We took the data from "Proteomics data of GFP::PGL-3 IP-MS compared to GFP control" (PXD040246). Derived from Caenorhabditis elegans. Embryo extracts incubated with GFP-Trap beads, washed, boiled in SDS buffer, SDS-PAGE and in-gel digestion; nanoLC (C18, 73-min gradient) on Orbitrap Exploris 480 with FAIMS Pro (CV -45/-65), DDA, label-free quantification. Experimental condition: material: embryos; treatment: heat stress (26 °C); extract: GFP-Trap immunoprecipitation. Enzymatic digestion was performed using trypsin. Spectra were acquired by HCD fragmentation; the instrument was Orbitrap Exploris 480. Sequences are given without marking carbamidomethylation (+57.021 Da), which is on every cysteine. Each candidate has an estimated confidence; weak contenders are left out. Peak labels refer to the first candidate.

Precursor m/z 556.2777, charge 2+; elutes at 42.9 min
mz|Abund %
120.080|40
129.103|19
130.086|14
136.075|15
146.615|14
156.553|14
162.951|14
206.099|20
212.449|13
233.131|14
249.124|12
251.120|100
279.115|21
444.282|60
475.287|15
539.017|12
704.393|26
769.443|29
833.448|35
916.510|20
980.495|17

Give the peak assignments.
[(120.080, "Imm-F"), (129.103, "y1-H2O"), (130.086, "y1-NH3"), (251.120, "a2"), (279.115, "b2"), (444.282, "y4"), (704.393, "y6"), (769.443, "y7-CH4SO"), (833.448, "y7"), (916.510, "y8-CH4SO"), (980.495, "y8")]

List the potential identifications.
1. MFEM[+15.9949]IPSLK (0.98)

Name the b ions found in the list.
b2.

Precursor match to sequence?
Since the calculated m/z is 556.2799, the error works out to -4.0 ppm.